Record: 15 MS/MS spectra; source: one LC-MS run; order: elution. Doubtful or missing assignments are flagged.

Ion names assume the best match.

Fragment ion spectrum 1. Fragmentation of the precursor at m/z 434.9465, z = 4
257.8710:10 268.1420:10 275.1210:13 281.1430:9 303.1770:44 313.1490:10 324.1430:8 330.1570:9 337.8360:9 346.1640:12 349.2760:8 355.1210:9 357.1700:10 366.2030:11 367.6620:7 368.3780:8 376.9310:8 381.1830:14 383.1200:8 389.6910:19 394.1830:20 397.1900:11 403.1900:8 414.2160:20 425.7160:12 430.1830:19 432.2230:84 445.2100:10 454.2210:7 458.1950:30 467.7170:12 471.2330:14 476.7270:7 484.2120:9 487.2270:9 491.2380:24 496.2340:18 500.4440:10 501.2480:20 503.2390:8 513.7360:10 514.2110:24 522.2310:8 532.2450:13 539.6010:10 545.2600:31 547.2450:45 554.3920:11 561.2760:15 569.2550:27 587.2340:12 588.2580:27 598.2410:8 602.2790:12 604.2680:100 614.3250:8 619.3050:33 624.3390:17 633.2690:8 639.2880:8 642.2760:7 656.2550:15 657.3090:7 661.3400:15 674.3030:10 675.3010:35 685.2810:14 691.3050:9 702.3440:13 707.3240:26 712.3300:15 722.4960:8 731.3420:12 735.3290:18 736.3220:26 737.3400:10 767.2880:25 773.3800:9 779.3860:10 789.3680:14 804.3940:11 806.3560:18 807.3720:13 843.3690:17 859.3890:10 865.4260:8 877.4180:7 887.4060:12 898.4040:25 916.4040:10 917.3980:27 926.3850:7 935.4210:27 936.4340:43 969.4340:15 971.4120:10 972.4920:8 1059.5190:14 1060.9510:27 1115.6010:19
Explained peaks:
* 303.1770 = y(3)
* 432.2230 = y(4)
* 547.2450 = y(5)
* 604.2680 = y(6)
* 675.3010 = y(7)
* 674.3030 = y(14)++
* 735.3290 = b(7)
* 806.3560 = b(8)
* 877.4180 = b(9)
* 467.7170 = b(10)++
* 414.2160 = y(4)-H2O
* 587.2340 = y(6)-NH3
* 843.3690 = y(9)-NH3
* 859.3890 = b(9)-H2O
* 916.4040 = b(10)-H2O
* 917.3980 = b(10)-NH3
* 346.1640 = internal-AHH
* 394.1830 = internal-QGAH
Potential peptides:
1. FGQGAHHAAGQAGN[Deamidated]EAGR | 99%
Molecular formula: C71H105N27O25
Calculated monoisotopic mass: 1735.7775 Da
Precursor error: -11.8 ppm
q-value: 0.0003
From protein: Suprabasin (SBSN, Q6UWP8)

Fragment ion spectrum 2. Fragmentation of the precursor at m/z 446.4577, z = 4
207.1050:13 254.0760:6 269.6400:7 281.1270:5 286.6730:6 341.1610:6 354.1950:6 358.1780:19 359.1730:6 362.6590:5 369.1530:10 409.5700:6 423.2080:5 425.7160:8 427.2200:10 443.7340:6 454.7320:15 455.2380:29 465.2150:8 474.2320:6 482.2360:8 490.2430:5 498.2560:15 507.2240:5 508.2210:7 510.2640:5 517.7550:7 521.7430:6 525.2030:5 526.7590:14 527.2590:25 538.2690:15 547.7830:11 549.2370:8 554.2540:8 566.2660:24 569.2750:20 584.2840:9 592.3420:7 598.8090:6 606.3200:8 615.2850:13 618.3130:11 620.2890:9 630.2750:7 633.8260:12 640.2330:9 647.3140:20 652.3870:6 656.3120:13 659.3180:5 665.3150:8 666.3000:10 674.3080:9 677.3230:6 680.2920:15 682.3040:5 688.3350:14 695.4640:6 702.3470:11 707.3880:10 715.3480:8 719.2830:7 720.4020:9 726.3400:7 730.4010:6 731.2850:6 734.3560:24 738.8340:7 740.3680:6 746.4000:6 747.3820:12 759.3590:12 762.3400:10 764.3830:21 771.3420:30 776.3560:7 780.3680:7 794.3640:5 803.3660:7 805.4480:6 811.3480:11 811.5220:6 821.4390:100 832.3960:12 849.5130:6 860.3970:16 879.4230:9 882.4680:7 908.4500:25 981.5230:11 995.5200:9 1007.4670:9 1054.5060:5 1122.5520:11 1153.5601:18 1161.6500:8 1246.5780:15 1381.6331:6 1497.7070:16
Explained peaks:
* 707.3880 = y(6)
* 354.1950 = y(6)++
* 821.4390 = y(8)
* 908.4500 = y(9)
* 454.7320 = y(9)++
* 498.2560 = y(10)++
* 526.7590 = y(11)++
* 1153.5601 = y(12)
* 630.2750 = b(6)
* 746.4000 = y(7)-H2O
* 747.3820 = y(7)-NH3
* 517.7550 = y(11)-H2O++
* 369.1530 = b(4)-NH3
* 465.2150 = b(5)-H2O
* 566.2660 = b(6)-CH4SO
Potential peptides:
1. DGRGPM[Oxidation]TGSSGGDR[Dimethyl]GGFK | 30%

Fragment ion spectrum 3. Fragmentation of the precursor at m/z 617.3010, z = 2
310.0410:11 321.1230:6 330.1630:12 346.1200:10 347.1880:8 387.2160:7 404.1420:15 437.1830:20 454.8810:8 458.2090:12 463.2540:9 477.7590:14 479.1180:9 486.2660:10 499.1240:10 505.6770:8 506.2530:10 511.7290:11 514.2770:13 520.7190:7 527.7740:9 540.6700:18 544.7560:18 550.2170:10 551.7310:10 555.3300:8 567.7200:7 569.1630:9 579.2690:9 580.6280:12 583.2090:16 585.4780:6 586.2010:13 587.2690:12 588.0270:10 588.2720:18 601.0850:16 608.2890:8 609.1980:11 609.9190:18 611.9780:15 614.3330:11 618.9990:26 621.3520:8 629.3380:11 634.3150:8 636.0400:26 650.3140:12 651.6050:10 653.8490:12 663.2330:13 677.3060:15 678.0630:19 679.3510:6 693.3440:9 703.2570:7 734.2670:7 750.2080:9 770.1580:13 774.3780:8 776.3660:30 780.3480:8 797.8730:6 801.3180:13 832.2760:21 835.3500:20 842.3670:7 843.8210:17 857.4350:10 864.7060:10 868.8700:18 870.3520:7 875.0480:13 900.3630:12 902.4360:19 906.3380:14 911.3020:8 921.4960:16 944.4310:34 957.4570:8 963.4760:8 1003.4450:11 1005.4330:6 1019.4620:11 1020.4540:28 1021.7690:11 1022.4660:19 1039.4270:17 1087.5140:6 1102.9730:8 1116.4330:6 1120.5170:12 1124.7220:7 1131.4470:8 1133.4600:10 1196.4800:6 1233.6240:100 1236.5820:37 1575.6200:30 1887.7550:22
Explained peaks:
* 514.2770 = y(4)
* 677.3060 = y(5)
* 776.3660 = y(6)
* 1019.4620 = y(8)
* 1120.5170 = y(9)
* 330.1630 = b(3)
* 944.4310 = b(8)-H2O
* 608.2890 = prec-H2O++
Potential peptides:
1. LTDQVM[Dioxidation]QNPR | 40%

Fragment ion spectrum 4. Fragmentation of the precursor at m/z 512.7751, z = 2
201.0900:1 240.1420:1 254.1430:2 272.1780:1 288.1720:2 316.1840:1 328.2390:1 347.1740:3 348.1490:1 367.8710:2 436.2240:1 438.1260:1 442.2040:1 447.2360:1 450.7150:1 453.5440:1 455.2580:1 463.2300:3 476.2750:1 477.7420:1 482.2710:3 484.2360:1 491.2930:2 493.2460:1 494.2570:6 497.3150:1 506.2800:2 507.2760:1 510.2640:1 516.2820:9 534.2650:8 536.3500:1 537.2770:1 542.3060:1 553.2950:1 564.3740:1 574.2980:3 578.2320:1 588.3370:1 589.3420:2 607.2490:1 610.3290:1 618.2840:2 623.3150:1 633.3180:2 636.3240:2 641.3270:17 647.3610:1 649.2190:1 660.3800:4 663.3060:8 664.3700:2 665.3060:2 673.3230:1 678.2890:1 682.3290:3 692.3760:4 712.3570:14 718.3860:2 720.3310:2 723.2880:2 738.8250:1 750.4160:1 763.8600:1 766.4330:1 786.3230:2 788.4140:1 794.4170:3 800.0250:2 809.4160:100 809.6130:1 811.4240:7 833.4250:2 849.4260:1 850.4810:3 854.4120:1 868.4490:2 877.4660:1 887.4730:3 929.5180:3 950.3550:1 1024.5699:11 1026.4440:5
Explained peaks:
* 494.2570 = y(4)
* 641.3270 = y(5)
* 712.3570 = y(6)
* 809.4160 = y(7)
* 623.3150 = y(5)-H2O
Potential peptides:
1. SKPAFFAEK | 90%
Molecular formula: C49H73N11O13
Calculated monoisotopic mass: 1023.5389 Da
Precursor error: -3.2 ppm
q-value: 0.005
From protein: Annexin A1 (ANXA1, P04083)
Position in protein: 273-281

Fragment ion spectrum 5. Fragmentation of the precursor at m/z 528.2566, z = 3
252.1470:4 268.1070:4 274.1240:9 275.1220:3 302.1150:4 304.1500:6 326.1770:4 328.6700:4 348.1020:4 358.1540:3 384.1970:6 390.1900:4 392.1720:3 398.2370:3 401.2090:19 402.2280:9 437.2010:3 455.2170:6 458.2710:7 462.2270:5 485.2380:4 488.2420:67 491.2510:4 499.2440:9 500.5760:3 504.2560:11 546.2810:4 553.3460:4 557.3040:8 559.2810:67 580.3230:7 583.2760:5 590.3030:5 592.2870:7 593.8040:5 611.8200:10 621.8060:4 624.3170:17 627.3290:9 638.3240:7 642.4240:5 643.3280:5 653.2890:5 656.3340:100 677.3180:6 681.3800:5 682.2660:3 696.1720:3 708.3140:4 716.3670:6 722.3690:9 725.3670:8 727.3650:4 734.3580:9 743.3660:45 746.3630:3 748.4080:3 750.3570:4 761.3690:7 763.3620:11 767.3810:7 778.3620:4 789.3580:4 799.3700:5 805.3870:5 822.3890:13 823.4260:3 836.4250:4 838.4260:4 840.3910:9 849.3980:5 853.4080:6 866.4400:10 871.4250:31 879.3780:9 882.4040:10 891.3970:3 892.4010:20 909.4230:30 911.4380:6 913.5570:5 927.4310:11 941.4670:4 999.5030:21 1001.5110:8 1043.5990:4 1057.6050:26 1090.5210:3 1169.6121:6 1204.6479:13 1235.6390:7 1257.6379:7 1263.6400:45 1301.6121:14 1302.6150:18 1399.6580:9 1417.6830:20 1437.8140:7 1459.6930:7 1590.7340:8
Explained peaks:
* 401.2090 = y(3)
* 488.2420 = y(4)
* 559.2810 = y(5)
* 656.3340 = y(6)
* 328.6700 = y(6)++
* 743.3660 = y(7)
* 871.4250 = y(8)
* 999.5030 = y(9)
* 734.3580 = y(12)++
* 840.3910 = b(6)
* 927.4310 = b(7)
* 638.3240 = y(6)-H2O
* 725.3670 = y(7)-H2O
* 853.4080 = y(8)-H2O
* 491.2510 = y(9)-H2O++
* 822.3890 = b(6)-H2O
* 909.4230 = b(7)-H2O
* 455.2170 = b(7)-H2O++
* 583.2760 = b(10)-NH3++
Potential peptides:
1. DW[Dioxidation]HLKQSPASPER | 75%

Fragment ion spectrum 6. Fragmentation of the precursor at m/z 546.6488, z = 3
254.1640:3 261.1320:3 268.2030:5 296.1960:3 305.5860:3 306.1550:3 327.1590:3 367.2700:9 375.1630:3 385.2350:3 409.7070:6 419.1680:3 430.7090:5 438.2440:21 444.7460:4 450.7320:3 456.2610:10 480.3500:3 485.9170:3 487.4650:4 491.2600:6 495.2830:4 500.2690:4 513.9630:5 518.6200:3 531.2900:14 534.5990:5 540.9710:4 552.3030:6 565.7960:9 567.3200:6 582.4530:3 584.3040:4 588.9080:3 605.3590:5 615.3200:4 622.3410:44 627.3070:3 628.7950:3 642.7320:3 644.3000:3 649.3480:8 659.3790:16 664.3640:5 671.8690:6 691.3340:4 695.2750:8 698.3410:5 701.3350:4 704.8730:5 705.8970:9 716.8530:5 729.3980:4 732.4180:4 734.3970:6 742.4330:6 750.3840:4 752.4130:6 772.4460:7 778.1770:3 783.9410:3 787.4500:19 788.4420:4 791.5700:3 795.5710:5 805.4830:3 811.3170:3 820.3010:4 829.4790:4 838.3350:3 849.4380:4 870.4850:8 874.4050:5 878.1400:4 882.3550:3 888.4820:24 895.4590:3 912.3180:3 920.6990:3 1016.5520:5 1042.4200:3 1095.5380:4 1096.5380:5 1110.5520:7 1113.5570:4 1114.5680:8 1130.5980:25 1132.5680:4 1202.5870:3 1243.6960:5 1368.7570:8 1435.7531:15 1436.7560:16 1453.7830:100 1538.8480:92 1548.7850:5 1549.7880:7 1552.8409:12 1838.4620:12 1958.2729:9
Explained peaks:
* 531.2900 = y(4)
* 659.3790 = y(5)
* 787.4500 = y(6)
* 888.4820 = y(7)
* 444.7460 = y(7)++
* 1016.5520 = y(8)
* 1130.5980 = y(9)
* 565.7960 = y(9)++
* 1243.6960 = y(10)
* 622.3410 = y(10)++
* 671.8690 = y(11)++
* 1538.8480 = y(13)
* 296.1960 = b(3)
* 732.4180 = b(13)++
* 870.4850 = y(7)-H2O
* 500.2690 = y(8)-NH3++
* 1113.5570 = y(9)-NH3
* 704.8730 = y(12)-NH3++
* 605.3590 = b(6)-NH3
* 268.2030 = a(3)
* 540.9710 = prec-NH3+++
Potential peptides:
1. VLT[Dehydrated]VINQTQKENLR | 85%
Molecular formula: C71H124N22O22
Calculated monoisotopic mass: 1636.9261 Da
Precursor error: -0.9 ppm
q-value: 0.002
From protein: Large ribosomal subunit protein uL29 (RPL35, P42766)
Position in protein: 57-70

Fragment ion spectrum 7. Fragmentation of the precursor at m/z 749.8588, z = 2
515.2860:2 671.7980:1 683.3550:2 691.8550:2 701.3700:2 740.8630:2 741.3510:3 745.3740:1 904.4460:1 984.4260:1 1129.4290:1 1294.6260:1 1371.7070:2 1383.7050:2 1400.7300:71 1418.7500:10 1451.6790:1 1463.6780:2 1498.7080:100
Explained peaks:
* 515.2860 = y(5)
* 1294.6260 = y(12)
* 984.4260 = b(9)
* 740.8630 = prec-H2O++
* 741.3510 = prec-NH3++
* 1498.7080 = prec
Potential peptides:
1. GFSANS[Phospho]ARLPGVSR | 30%
2. GFS[Phospho]ANSARLPGVSR | 25%

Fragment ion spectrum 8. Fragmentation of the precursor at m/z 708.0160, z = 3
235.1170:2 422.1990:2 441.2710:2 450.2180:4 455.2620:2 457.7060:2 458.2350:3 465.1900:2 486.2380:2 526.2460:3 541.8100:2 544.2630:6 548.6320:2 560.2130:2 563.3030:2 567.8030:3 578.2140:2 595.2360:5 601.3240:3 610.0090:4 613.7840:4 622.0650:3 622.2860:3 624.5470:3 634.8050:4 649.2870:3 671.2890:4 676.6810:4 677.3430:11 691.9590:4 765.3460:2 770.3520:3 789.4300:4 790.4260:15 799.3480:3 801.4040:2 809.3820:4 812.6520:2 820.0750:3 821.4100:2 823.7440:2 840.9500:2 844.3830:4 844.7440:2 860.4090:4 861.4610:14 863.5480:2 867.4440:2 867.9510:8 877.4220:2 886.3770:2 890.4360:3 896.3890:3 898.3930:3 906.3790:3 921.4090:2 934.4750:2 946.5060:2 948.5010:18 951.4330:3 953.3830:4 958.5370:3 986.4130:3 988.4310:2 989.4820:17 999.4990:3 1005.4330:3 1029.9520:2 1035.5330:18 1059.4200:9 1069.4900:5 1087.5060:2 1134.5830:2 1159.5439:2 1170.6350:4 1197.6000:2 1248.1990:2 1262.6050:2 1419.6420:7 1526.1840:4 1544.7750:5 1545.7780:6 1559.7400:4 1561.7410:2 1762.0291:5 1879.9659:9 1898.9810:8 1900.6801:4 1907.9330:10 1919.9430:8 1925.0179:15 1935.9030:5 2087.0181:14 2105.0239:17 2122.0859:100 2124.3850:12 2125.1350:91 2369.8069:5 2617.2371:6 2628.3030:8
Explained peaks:
* 450.2180 = y(4)
* 563.3030 = y(5)
* 677.3430 = y(6)
* 790.4260 = y(7)
* 861.4610 = y(8)
* 948.5010 = y(9)
* 1035.5330 = y(10)
* 1134.5830 = y(11)
* 567.8030 = y(11)++
* 867.9510 = y(16)++
* 989.4820 = y(19)++
* 578.2140 = b(6)
* 988.4310 = b(10)
* 1087.5060 = b(11)
* 544.2630 = b(11)++
* 1559.7400 = b(16)
* 560.2130 = b(6)-H2O
* 1069.4900 = b(11)-H2O
* 622.2860 = b(13)-H2O++
Potential peptides:
1. GSGGEW[Trp->Kynurenin]KGPQVSSALNLDTSK | 90%
Molecular formula: C89H144N26O34
Calculated monoisotopic mass: 2121.0338 Da
Precursor error: -3.6 ppm
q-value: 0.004
From protein: Neuroblast differentiation-associated protein AHNAK (AHNAK, Q09666)
Position in protein: 5592-5612

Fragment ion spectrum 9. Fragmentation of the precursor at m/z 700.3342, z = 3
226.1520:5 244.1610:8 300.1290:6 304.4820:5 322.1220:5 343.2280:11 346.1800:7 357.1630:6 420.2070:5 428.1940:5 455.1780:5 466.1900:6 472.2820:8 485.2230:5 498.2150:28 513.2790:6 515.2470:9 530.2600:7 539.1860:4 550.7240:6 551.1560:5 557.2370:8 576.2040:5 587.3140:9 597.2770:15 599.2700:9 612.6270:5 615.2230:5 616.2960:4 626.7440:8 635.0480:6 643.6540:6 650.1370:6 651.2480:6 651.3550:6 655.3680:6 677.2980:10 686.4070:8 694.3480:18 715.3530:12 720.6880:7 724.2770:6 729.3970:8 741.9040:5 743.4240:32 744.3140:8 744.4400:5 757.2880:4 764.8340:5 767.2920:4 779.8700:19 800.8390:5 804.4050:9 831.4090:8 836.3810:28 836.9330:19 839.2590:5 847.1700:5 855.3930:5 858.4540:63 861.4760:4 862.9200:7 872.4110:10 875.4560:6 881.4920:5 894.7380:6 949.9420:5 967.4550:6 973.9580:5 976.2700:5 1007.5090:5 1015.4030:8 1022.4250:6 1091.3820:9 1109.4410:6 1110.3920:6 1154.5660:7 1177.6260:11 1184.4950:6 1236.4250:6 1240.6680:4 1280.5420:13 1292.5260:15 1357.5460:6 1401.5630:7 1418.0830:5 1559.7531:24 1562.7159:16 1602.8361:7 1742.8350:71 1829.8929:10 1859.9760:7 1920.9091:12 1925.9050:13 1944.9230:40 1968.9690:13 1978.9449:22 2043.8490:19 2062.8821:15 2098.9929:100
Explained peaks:
* 530.2600 = y(4)
* 872.4110 = y(7)
* 715.3530 = y(12)++
* 779.8700 = y(13)++
* 1742.8350 = y(15)
* 1944.9230 = y(16)
* 428.1940 = b(4)
* 855.3930 = y(7)-NH3
* 1154.5660 = y(10)-NH3
* 862.9200 = y(15)-H2O++
* 694.3480 = prec-H2O+++
* 2098.9929 = prec
Potential peptides:
1. GPW[Oxidation]ALEEESLVGREPEER | 35%

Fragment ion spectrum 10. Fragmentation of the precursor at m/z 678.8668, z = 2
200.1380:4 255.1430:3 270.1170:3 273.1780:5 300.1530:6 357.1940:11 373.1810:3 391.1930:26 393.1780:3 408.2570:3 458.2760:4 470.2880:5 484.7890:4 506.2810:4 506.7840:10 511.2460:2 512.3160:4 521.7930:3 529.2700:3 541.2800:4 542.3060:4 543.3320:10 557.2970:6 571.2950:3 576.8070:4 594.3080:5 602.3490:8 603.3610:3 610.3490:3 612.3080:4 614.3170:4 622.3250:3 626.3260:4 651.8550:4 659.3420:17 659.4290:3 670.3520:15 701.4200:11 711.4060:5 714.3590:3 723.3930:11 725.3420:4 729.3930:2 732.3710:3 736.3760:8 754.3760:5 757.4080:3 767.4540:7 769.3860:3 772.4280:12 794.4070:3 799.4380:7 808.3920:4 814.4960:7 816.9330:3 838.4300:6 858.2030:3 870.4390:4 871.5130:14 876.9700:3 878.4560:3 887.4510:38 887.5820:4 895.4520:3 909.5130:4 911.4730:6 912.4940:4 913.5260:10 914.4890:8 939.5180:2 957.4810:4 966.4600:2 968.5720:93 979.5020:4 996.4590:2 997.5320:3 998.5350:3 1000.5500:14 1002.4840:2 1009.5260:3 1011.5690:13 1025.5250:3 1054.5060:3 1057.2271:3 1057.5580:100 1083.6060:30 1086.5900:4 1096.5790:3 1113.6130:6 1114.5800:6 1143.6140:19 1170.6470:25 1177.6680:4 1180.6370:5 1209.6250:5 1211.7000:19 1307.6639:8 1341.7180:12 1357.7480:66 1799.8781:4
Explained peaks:
* 659.3420 = y(6)
* 772.4280 = y(7)
* 887.4510 = y(8)
* 1000.5500 = y(9)
* 1057.5580 = y(10)
* 1170.6470 = y(11)
* 357.1940 = b(3)
* 957.4810 = b(9)
* 255.1430 = y(2)-NH3
* 870.4390 = y(8)-NH3
* 670.3520 = prec-NH3++
Potential peptides:
1. WIGLDLSN[Deamidated]GKPR | 90%
Molecular formula: C61H97N17O18
Calculated monoisotopic mass: 1355.7197 Da
Precursor error: -0.5 ppm
From protein: T-complex protein 1 subunit alpha (TCP1, P17987)
Position in protein: 485-496

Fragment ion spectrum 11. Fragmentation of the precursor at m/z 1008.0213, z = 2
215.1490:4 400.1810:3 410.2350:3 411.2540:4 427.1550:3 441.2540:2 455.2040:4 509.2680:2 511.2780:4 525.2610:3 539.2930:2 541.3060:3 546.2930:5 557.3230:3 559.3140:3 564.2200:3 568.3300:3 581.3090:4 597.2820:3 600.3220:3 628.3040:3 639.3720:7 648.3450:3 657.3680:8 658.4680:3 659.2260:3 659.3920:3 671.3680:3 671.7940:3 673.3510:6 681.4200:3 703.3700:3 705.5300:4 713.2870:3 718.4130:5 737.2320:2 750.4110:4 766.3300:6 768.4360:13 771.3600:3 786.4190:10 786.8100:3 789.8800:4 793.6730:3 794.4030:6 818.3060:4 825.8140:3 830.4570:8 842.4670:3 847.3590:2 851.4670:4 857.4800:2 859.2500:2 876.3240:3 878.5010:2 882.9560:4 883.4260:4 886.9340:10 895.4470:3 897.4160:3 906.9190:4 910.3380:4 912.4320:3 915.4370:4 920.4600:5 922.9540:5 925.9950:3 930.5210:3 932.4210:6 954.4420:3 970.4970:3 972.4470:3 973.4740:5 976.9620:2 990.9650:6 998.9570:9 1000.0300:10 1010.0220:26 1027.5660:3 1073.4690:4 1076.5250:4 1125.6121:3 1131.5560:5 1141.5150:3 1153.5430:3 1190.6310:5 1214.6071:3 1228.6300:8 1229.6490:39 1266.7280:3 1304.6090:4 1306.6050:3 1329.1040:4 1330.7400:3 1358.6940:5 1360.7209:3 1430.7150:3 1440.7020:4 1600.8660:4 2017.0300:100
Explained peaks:
* 930.5210 = y(8)
* 1229.6490 = y(11)
* 1358.6940 = y(12)
* 786.4190 = b(7)
* 970.4970 = b(9)
* 1440.7020 = y(13)-NH3
* 411.2540 = b(4)-H2O
* 639.3720 = b(6)-H2O
Potential peptides:
1. TITLEVEPSDTIENVKAK[Formyl] | 25%

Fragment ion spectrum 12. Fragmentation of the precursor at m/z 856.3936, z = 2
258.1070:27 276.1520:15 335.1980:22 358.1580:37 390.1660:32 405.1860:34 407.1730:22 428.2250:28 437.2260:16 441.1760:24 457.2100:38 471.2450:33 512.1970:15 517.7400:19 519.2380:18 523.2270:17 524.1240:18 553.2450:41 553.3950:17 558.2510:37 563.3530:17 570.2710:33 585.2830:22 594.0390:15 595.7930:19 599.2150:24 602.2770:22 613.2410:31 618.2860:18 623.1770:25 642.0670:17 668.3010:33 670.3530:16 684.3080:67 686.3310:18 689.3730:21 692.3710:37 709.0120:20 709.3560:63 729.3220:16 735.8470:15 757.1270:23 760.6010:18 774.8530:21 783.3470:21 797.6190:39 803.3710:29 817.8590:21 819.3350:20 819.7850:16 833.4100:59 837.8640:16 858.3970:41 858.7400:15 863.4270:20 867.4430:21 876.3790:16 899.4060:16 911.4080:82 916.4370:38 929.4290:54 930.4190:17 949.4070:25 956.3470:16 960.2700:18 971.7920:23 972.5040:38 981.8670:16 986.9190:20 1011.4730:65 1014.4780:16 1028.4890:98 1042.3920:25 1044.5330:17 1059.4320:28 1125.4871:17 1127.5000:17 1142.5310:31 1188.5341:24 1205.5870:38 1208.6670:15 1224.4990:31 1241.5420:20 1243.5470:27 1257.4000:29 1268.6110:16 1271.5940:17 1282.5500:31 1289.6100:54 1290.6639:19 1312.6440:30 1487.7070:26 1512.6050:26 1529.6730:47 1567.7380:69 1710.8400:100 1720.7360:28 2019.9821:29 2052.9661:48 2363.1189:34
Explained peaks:
* 684.3080 = y(5)
* 911.4080 = y(8)
* 1127.5000 = y(10)
* 1241.5420 = y(11)
* 358.1580 = b(3)
* 471.2450 = b(4)
* 585.2830 = b(5)
* 686.3310 = b(6)
* 858.3970 = b(8)
* 929.4290 = b(9)
* 1028.4890 = b(10)
* 1142.5310 = b(11)
* 1289.6100 = b(12)
* 1224.4990 = y(11)-NH3
* 783.3470 = b(7)-H2O
* 1011.4730 = b(10)-NH3
* 1125.4871 = b(11)-NH3
* 1271.5940 = b(12)-H2O
* 1529.6730 = b(14)-NH3
Potential peptides:
1. ELDINTDGAVNFQEF | 99%
Molecular formula: C75H110N18O28
Calculated monoisotopic mass: 1710.7737 Da
Precursor error: -0.6 ppm
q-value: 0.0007
From protein: Protein S100-A8 (S100A8, P05109)
Position in protein: 57-71

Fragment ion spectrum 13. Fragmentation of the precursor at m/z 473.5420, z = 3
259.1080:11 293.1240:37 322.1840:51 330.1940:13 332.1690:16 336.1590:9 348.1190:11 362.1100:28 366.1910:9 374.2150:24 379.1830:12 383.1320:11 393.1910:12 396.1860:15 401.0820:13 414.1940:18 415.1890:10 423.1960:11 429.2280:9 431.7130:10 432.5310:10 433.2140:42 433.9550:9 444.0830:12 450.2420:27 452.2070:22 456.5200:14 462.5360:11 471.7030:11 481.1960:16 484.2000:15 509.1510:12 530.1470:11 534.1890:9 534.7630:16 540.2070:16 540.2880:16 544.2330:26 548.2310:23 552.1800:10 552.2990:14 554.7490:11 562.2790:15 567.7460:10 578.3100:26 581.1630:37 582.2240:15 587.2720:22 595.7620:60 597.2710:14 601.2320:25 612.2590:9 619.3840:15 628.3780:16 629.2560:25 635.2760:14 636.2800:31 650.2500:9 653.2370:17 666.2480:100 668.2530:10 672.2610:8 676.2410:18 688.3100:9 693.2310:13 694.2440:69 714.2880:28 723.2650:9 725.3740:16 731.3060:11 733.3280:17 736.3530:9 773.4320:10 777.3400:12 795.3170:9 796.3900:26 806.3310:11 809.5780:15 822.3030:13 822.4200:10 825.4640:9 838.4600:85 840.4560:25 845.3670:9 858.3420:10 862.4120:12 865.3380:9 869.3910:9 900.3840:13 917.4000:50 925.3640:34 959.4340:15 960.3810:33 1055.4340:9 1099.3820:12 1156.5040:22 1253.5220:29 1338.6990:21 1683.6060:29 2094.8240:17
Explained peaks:
* 322.1840 = y(2)
* 450.2420 = y(3)
* 578.3100 = y(4)
* 725.3740 = y(5)
* 838.4600 = y(6)
* 636.2800 = y(9)++
* 581.1630 = b(4)
* 694.2440 = b(5)
* 433.2140 = y(3)-NH3
* 959.4340 = y(7)-H2O
* 1253.5220 = y(9)-H2O
* 676.2410 = b(5)-H2O
* 452.2070 = prec-CH4SO+++
Potential peptides:
1. FM[Oxidation]FDLFQQFR with an aluminium ion in place of three protons (+23.958 Da) (unlocalised) | 90%

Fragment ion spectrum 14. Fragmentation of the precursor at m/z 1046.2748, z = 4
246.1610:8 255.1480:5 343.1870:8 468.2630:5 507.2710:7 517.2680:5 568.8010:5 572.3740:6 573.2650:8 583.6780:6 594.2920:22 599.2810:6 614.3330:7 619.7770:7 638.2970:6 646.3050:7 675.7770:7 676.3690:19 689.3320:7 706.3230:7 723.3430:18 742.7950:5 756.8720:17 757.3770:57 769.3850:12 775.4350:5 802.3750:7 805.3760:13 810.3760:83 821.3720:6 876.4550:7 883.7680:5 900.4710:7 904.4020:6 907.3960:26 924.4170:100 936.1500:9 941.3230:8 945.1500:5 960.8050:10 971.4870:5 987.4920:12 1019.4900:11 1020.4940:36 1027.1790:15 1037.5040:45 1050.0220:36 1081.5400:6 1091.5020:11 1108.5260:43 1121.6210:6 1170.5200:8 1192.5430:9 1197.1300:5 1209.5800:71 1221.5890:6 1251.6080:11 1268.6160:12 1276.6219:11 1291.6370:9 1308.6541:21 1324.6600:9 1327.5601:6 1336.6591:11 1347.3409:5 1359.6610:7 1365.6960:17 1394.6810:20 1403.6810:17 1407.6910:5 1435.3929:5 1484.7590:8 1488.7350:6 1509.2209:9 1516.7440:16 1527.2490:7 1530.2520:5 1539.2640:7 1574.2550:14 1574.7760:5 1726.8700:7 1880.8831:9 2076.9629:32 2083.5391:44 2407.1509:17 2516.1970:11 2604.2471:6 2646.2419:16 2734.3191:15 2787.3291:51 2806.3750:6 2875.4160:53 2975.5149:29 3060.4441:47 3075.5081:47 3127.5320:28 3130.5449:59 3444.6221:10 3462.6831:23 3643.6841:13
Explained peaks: nothing assigned
Potential peptides: not identified

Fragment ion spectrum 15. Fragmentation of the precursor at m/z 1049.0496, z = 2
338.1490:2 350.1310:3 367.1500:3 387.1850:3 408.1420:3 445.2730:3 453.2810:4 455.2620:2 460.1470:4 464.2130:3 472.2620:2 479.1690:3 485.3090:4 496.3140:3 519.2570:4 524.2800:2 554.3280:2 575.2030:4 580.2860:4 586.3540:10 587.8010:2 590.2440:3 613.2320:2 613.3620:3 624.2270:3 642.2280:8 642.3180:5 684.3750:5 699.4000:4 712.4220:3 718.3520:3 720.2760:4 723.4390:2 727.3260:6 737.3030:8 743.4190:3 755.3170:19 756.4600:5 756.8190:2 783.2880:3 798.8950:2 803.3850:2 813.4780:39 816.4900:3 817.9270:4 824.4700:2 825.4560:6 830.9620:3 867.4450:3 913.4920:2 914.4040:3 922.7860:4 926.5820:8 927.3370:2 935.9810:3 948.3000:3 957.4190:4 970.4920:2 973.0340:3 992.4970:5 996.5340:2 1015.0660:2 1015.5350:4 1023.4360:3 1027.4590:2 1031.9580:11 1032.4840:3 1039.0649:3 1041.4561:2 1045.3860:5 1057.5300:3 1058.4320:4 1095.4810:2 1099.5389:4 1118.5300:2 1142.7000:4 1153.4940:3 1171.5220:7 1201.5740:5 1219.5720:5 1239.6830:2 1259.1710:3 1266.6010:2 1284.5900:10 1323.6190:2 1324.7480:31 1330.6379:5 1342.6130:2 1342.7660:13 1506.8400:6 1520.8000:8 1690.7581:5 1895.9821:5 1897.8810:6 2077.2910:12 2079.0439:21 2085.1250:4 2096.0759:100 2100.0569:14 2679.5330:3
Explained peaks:
* 485.3090 = y(5)
* 586.3540 = y(6)
* 756.4600 = y(8)
* 813.4780 = y(9)
* 926.5820 = y(10)
* 1342.7660 = y(13)
* 817.9270 = y(15)++
* 992.4970 = y(18)++
* 755.3170 = b(6)
* 1058.4320 = b(8)
* 1171.5220 = b(9)
* 1284.5900 = b(10)
* 455.2620 = y(10)-NH3++
* 1324.7480 = y(13)-H2O
* 737.3030 = b(6)-H2O
* 1153.4940 = b(9)-H2O
* 1266.6010 = b(10)-H2O
* 1323.6190 = b(11)-H2O
* 727.3260 = a(6)
* 350.1310 = internal-SFD
Potential peptides:
1. ISFDEYW[Oxidation]TLIGGITGPIAK | 75%

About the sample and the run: Species of origin: Homo sapiens. The sample: material: esophageal biopsy. Digested with trypsin. MS/MS acquired on timsTOF Pro 2.